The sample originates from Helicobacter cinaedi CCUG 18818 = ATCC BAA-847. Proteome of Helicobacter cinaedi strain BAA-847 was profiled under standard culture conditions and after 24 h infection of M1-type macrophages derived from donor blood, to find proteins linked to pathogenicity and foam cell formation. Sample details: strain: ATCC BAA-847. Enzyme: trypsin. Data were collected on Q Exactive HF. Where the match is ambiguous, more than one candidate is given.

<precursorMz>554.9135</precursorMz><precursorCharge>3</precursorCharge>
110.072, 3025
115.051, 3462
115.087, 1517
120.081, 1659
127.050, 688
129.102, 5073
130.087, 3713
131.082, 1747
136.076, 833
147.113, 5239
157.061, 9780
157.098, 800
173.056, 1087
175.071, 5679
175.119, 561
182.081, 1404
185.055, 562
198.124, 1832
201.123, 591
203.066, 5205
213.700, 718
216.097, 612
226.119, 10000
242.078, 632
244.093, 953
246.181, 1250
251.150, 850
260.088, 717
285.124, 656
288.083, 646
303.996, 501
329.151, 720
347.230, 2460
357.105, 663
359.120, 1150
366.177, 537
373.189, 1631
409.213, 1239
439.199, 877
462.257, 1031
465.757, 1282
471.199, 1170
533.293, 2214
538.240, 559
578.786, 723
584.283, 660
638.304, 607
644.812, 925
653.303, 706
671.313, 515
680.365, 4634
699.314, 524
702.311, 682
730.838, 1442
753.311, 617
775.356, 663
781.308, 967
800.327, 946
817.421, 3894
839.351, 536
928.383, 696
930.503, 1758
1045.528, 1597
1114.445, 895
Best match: SDGDNEDLHFADTVK
Estimated confidence: very high, 99%
Mods: none; Calculated mass: 1661.7169 Da; Intensity explained: 58%; Cleavages seen: 12 of 14; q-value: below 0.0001; Protein match: Fumarate reductase flavoprotein subunit (frdA, A0AAI8MPC7); Protein positions: 61-75; Species: Helicobacter cinaedi; Observed mass: 1661.719 Da; Order not fixed by the main ion series: S1-D2, N5-E6
Peak annotations: {"y1": 147.113, "y2": 246.181, "y3": 347.230, "y4": 462.257, "y5": 533.293, "y6": 680.365, "y7": 817.421, "y7 2+": 409.213, "y8": 930.503, "y8 2+": 465.757, "y9": 1045.528, "y11 2+": 644.812, "y13 2+": 730.838, "b2": 203.066, "b3": 260.088, "y1-H2O": 129.102, "y1-NH3": 130.087, "y10-H2O 2+": 578.786, "b2-H2O": 185.055, "b3-H2O": 242.078, "b4-H2O": 357.105, "a2": 175.071, "DG internal": 173.056, "TV internal": 201.123, "NE-CO internal": 216.097, "NE internal": 244.093, "LH internal": 251.150, "DGD internal": 288.083, "DNE internal": 359.120, "DLH internal": 366.177, "HFAD internal": 471.199, "imm(H)": 110.072, "imm(F)": 120.081}